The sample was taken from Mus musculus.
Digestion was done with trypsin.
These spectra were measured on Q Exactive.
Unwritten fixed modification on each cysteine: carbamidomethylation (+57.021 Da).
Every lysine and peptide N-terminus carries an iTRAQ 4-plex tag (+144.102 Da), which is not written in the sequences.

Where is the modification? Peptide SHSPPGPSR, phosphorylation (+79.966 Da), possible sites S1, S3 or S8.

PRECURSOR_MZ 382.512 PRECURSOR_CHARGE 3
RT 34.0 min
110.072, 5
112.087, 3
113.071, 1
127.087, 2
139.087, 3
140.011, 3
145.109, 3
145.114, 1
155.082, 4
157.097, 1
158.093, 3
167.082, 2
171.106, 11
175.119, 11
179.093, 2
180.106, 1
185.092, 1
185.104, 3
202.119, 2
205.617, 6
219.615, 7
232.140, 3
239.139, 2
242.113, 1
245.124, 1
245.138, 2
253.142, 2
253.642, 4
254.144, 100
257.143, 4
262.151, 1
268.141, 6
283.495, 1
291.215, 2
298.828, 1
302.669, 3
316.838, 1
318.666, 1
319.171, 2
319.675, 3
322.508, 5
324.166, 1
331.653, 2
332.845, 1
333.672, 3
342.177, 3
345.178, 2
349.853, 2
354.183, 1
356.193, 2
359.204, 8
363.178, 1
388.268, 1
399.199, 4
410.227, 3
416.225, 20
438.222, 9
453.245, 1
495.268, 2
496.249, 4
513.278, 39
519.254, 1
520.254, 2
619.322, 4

The assignment to S3 agrees with b2++ at 185.104 and b1 at 232.140, while the assignment to S1 does not. What is seen for y3 at 359.204, y4 at 416.225 and y5 at 513.278 fits S3 and does not fit S8. It is on S3, making the peptide SHS[Phospho]PPGPSR.

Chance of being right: 98%
Fragment ions: y5 = 513.278 | y4 = 416.225 | y1 = 175.119 | b3-H3PO4 = 438.222 | y3 = 359.204 | b3-H3PO4++ = 219.615 | b4-H3PO4++ = 268.141 | imm(H) = 110.072 | y5++ = 257.143 | y4-NH3 = 399.199 | int PG = 155.082 | y5-NH3 = 496.249 | y3-NH3 = 342.177 | y1-NH3 = 158.093 | imm(R-NH3) = 112.087 | b1 = 232.140 | b2++ = 185.104 | whole tag = 145.109 | precursor-H3PO4+++ = 349.853 | int PG-CO = 127.087 | b6-H3PO4++ = 345.178 | int PS-H2O = 167.082 | y5-H2O = 495.268 | y3++ = 180.106 | y2 = 262.151 | int PS-CO = 157.097 | int PS = 185.092 | int GPS = 242.113 | y2-NH3 = 245.124